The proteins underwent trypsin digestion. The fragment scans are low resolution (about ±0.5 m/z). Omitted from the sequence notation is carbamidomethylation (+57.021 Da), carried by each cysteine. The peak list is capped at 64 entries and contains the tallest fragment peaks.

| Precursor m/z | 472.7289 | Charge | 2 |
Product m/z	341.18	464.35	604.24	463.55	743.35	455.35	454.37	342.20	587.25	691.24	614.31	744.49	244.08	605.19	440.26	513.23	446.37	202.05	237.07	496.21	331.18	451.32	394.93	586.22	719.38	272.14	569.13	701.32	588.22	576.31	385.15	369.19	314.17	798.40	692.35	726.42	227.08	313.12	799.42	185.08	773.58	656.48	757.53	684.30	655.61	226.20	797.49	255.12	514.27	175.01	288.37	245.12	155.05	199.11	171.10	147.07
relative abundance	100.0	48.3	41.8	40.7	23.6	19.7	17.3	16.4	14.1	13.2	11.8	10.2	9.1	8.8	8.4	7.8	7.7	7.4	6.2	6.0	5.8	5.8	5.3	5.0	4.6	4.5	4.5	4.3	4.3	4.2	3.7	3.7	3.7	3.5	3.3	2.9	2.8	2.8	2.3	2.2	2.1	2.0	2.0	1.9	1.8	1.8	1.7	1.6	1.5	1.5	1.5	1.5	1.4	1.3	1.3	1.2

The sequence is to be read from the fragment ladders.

The precursor m/z of 472.7289 at charge 2+ translates to a neutral mass of 943.443 Da.

For the y series, read from the C-terminus and start from water plus a proton (19.018):
y1 147.07: +128.05 = K/Q
y2 244.08: +97.01 = P
y3 341.18: +97.10 = P
y4 454.37: +113.19 = L/I
y5 614.31: +159.94 = C(+57.02)
y6 743.35: +129.04 = E
Subtracting the last y ion from MH+: 201.10 = possibly N + S (order not shown)

The b series goes from the N-terminus, and its starting value is a proton (1.007):
b2 202.05: +201.04 = possibly N + S (order not shown)
b3 331.18: +129.13 = E
b5 604.24: +273.06 = possibly C(+57.02) + L/I, or S + W (order not shown)
b6 701.32: +97.08 = P
b7 798.40: +97.08 = P
Step from the last b ion to MH+ less water: 128.04 = K/Q

Result: <201.04>ECLPP(K/Q), incomplete where a mass is shown. I and L are not distinguished.

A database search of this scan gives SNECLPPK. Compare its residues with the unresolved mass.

Gap 201.04 -> SN (201.075)
The whole peptide comes to 943.443 Da, against 943.443 measured.

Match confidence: 0.99
Marked peaks:
m/z 147.07: y1
m/z 244.08: y2
m/z 341.18: y3
m/z 454.37: y4
m/z 614.31: y5
m/z 743.35: y6
m/z 202.05: b2
m/z 331.18: b3
m/z 604.24: b5
m/z 701.32: b6
m/z 798.40: b7
m/z 227.08: y2-NH3
m/z 726.42: y6-NH3
m/z 185.08: b2-NH3
m/z 313.12: b3-H2O
m/z 314.17: b3-NH3
m/z 586.22: b5-H2O
m/z 587.25: b5-NH3
m/z 576.31: a5
m/z 463.55: precursor-H2O^2
m/z 588.22: b5-NH3 M+1
m/z 605.19: b5 M+1
m/z 744.49: y6 M+1
m/z 799.42: b7 M+1